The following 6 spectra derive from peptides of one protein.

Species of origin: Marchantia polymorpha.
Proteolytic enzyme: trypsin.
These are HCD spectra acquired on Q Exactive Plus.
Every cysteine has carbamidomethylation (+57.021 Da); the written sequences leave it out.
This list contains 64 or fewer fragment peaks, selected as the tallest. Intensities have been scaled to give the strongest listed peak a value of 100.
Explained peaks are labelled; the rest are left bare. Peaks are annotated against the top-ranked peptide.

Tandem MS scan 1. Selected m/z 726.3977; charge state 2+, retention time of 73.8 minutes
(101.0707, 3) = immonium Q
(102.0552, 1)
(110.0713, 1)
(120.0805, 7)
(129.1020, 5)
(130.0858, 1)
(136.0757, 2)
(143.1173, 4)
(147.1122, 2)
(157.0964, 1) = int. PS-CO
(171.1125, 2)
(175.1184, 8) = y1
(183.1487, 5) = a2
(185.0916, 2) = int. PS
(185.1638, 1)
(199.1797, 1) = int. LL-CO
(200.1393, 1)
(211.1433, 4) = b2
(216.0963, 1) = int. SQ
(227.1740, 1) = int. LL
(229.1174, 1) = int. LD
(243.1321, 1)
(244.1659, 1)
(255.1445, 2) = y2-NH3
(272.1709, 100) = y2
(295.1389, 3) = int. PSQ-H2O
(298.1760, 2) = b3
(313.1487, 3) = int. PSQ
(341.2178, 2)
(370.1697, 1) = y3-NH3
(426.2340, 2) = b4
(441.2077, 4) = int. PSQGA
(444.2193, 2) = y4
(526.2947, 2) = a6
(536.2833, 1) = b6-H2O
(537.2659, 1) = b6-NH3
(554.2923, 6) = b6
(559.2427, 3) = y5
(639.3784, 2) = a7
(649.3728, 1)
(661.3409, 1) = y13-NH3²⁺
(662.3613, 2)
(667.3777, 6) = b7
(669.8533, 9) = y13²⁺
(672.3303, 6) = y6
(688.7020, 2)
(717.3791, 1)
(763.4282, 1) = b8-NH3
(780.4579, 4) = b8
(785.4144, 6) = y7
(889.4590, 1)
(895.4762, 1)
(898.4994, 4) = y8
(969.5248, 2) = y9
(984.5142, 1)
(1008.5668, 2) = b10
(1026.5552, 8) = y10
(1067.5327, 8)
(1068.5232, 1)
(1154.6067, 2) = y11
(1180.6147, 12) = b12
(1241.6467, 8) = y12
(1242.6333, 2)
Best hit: IPSQGALLLDGDPR
How sure: confident, 99%

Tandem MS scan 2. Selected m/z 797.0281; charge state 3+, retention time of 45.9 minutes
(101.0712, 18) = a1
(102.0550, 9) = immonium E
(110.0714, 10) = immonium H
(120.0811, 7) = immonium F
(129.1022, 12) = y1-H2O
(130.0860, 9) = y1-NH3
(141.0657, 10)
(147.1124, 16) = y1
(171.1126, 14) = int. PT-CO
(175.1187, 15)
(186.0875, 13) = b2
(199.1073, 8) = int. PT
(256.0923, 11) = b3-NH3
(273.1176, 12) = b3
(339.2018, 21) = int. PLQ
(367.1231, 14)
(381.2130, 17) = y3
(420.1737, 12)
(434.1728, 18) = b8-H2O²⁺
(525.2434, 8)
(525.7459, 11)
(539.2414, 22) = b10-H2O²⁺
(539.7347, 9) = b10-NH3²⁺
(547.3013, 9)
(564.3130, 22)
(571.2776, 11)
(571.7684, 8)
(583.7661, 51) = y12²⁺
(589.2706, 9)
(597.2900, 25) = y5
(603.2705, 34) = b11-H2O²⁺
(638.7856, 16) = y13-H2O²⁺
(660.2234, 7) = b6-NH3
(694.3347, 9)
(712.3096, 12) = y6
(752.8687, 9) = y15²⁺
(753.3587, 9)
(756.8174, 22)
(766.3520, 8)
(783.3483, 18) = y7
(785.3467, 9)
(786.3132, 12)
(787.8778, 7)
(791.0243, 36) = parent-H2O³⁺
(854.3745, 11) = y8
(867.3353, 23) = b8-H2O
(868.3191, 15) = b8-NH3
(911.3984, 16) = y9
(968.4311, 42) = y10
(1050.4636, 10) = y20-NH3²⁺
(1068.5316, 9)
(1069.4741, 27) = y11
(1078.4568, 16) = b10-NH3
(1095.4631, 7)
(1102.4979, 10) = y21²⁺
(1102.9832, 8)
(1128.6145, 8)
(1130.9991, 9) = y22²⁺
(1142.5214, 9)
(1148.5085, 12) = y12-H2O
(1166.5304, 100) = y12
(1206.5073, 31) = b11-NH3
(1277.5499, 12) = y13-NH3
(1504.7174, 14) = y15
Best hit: QGSEQM(ox)AHPLQPTGGAADTDSFK
How sure: confident, 99%

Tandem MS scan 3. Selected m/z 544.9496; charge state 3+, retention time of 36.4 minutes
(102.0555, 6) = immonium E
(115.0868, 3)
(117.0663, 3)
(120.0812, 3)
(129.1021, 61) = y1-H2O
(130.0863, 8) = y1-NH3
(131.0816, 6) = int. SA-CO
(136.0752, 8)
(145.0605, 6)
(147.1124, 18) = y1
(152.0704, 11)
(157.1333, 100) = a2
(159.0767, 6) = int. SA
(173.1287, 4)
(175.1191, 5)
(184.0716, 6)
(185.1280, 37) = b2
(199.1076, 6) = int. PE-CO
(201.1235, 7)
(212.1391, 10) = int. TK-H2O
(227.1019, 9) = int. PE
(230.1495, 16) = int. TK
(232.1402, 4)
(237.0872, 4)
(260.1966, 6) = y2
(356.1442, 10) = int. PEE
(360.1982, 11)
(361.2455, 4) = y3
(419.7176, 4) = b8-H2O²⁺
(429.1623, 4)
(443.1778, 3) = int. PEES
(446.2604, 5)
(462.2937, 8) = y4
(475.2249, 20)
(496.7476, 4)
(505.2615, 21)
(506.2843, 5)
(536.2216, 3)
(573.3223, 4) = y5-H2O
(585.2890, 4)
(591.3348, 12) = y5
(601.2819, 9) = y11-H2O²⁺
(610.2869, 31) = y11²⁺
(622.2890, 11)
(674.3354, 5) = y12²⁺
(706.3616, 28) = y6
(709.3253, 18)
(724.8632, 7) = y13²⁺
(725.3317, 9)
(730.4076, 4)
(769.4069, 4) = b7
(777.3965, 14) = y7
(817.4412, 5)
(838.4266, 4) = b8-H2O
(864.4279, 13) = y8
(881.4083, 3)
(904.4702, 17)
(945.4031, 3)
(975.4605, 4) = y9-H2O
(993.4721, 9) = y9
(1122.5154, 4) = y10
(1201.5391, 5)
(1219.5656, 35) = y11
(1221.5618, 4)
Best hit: ALTKPEESADETTIK
How sure: confident, 99%

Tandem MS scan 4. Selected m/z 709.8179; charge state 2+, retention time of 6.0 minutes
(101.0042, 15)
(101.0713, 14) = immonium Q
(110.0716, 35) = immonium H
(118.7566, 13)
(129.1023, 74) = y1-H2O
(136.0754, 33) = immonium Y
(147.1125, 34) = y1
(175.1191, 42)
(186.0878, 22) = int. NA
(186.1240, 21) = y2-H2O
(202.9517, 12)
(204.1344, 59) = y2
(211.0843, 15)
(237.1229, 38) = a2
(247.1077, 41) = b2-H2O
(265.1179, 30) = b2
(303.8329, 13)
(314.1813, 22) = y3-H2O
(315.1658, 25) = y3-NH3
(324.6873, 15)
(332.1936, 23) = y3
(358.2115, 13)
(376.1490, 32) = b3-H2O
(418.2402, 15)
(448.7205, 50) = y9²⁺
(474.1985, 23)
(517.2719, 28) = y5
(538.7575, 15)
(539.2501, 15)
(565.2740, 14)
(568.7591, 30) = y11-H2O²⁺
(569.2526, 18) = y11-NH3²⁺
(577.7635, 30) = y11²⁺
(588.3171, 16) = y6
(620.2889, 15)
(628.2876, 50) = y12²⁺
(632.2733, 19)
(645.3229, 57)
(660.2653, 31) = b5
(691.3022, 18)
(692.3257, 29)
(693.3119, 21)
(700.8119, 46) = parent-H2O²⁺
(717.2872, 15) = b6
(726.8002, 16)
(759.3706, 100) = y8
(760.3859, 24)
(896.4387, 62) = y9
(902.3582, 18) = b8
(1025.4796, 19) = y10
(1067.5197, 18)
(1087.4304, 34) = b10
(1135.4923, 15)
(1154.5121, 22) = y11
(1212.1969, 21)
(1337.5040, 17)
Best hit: YTEEHGNAGQQGK
How sure: confident, 99%

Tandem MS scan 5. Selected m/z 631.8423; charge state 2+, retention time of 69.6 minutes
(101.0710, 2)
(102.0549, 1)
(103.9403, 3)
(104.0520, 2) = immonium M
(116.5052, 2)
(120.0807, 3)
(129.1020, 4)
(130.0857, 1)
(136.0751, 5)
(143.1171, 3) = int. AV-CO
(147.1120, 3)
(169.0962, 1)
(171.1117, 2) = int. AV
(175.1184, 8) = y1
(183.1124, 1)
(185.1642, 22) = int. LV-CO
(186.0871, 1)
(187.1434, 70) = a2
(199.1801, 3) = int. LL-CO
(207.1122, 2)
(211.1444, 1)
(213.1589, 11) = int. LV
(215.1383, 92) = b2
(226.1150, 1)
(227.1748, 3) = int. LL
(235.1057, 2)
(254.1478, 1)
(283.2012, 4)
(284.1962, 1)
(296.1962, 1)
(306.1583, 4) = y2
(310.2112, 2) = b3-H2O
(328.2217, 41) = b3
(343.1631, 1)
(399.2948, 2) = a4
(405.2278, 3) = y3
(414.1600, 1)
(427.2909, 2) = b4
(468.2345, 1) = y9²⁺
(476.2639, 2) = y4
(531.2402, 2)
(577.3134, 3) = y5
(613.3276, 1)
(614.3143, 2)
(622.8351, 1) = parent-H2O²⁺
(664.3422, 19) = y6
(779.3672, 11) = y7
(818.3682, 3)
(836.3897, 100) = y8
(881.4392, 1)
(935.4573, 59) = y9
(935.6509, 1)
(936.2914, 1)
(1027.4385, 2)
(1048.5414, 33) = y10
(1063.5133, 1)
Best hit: TLLVGDSTAVMR
How sure: confident, 99%

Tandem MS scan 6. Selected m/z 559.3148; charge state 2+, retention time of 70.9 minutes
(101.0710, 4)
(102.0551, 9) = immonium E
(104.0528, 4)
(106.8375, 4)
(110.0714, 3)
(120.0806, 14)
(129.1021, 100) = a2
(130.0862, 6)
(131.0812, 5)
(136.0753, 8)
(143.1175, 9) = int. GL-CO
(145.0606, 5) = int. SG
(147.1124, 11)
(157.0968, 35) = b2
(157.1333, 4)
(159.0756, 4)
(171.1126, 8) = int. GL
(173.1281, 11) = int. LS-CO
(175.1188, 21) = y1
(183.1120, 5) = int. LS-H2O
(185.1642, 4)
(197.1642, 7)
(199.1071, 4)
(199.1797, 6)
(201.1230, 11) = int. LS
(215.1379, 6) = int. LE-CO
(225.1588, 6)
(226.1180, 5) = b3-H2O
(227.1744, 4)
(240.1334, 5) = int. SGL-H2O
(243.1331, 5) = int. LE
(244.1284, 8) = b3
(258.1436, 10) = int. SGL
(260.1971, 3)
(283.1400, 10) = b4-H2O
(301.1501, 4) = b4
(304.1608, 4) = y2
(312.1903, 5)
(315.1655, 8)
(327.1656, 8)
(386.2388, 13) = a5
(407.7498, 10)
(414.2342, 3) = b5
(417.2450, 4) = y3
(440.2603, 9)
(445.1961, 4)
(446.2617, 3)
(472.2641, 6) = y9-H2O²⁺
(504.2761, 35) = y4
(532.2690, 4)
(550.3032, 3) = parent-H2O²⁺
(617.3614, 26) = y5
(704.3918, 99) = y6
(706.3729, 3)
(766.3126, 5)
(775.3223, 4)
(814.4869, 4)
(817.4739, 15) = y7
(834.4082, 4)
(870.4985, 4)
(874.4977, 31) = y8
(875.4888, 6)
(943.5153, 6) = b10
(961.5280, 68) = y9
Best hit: GVSGLSISLER
How sure: confident, 99%

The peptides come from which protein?
1-phosphatidylinositol-3-phosphate 5-kinase (AXG93_4324s1170, A0A176VZV8).